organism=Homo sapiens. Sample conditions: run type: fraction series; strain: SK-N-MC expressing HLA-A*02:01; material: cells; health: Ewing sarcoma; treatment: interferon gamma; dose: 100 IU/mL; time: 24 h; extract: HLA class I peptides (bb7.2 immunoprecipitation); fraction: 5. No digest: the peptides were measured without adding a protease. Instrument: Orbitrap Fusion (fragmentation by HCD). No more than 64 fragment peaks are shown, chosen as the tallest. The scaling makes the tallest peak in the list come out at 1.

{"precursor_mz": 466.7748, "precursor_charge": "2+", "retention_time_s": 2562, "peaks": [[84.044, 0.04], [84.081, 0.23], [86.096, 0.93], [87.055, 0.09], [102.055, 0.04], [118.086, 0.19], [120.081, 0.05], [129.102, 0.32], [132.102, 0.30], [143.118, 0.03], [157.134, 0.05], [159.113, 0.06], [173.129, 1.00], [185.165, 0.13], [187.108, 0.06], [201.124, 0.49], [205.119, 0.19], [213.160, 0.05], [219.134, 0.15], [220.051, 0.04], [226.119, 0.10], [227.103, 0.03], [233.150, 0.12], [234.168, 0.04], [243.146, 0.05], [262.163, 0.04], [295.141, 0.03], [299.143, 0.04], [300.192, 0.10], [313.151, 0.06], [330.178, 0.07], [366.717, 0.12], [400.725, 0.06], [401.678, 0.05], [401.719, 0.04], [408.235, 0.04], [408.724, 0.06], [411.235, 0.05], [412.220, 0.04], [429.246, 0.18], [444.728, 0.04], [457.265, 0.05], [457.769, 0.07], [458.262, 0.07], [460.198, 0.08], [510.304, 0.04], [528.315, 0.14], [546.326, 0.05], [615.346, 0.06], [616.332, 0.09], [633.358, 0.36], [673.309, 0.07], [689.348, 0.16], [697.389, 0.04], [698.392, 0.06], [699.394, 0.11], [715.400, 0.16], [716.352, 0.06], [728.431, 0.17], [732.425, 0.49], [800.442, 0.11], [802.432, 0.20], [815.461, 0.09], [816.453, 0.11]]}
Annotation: y1 +V = 118.086, y2 +S = 205.119, y5 +NKV = 546.326, y6 +S = 633.358, y7 +V = 732.425, y7^2 = 366.717, b2 +SL = 201.124, b3 +V = 300.192, b7 = 728.431, b8 +S = 815.461, b8^2 = 408.235, y2-H2O = 187.108, y5-H2O = 528.315, y6-H2O = 615.346, y6-NH3 = 616.332, y7-NH3 = 715.400, a2 = 173.129, p-H2O^2 = 457.769, p-NH3^2 = 458.262, internal LV-CO = 185.165, internal LV = 213.160, internal NK = 243.146, internal SNK = 330.178, internal VSNK = 429.246, immonium K-NH3 = 84.081, immonium L/I = 86.096, immonium N = 87.055
Possible identities: {"SLVSNKVSV": "firm, 99%"}
Matched intensity: 66% | Cleavages seen: 5 of 8 | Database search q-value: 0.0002 | Protein match: Squalene monooxygenase (SQLE, Q14534) | Protein positions: 294-302 | Precursor neutral mass: 931.535 Da | Residues the ladder does not order: S1-L2, N5-V7